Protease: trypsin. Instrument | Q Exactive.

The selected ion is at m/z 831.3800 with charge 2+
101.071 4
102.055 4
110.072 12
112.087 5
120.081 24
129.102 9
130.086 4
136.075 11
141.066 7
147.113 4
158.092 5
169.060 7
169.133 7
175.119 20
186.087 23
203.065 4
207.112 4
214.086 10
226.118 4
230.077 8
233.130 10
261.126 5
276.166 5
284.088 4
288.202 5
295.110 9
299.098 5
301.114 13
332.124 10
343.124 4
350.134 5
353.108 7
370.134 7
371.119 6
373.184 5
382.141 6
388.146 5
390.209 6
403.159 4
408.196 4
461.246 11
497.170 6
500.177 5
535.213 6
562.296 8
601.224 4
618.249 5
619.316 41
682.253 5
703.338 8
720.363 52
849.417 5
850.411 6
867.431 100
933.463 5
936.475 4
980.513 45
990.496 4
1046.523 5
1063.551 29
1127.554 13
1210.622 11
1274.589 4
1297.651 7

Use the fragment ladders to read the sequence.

From precursor m/z 831.3800 and charge 2+, the neutral mass comes to 1660.745 Da.

The y series goes from the C-terminus, and its starting value is water plus a proton (19.018):
y1 175.119: +156.101 = R
y2 276.166: +101.047 = T
y3 390.209: +114.043 = N
y4 461.246: +71.037 = A
y5 562.296: +101.050 = T
y6 619.316: +57.020 = G
y7 720.363: +101.047 = T
y8 867.431: +147.068 = F
y9 980.513: +113.082 = L/I
y10 1127.554: +147.041 = M(+15.99)
Between the last y ion and the whole peptide (MH+): 534.20 = a gap, left open

b series | from N-terminus | start H+ (1.007):
b2 186.087: +185.080 = possibly A + N, or G + Q (order not shown)
b3 301.114: +115.027 = D
b4 388.146: +87.032 = S
b5 535.213: +147.067 = F
b6 682.253: +147.040 = M(+15.99)

These steps get as far as [gap 185.080]DSFM[+15.9949]LFTGTANTR, leaving the gaps open. Read L as L or I.

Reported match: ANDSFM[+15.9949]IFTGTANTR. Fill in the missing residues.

The gap of 185.080 is AN, calculated 185.080.
Calculated mass 1660.752 Da; observed 1660.745 Da.

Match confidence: 0.99
Annotation: 175.119 -> y1, 276.166 -> y2, 390.209 -> y3, 461.246 -> y4, 562.296 -> y5, 619.316 -> y6, 720.363 -> y7, 867.431 -> y8, 980.513 -> y9, 1127.554 -> y10, 186.087 -> b2, 301.114 -> b3, 388.146 -> b4, 535.213 -> b5, 682.253 -> b6, 373.184 -> y3-NH3, 703.338 -> y7-NH3, 849.417 -> y8-H2O, 850.411 -> y8-NH3, 1063.551 -> y10-CH4SO, 1210.622 -> y11-CH4SO, 1297.651 -> y12-CH4SO, 169.060 -> b2-NH3, 284.088 -> b3-NH3, 370.134 -> b4-H2O, 371.119 -> b4-NH3, 618.249 -> b6-CH4SO, 158.092 -> a2, 203.065 -> int(DS), 230.077 -> int(ND), 233.130 -> int(M[+15.9949]I-CO), 261.126 -> int(M[+15.9949]I), 295.110 -> int(FM[+15.9949]), 332.124 -> int(DSF-H2O), 350.134 -> int(DSF), 382.141 -> int(SFM[+15.9949]), 408.196 -> int(FM[+15.9949]I), 497.170 -> int(DSFM[+15.9949]), 112.087 -> imm R-NH3, 120.081 -> imm F